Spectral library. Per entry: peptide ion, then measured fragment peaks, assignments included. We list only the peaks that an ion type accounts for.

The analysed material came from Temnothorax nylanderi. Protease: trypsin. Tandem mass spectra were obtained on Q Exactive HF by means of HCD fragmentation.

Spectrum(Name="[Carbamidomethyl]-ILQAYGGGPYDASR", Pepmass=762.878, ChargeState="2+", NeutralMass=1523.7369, MZ=[175.119, 256.202, 284.199, 333.191, 412.256, 483.292, 765.345, 822.384, 879.395, 1042.449, 1113.505, 1224.536, 1241.552, 1354.642], rel_int=[24, 100, 32, 24, 26, 18, 14, 17, 72, 46, 48, 35, 65, 24], ann=["y1", "a2", "b2", "y3", "b3", "b4", "y7", "y8", "y9", "y10", "y11", "y12-NH3", "y12", "y13"])
Confidence: probable, 85%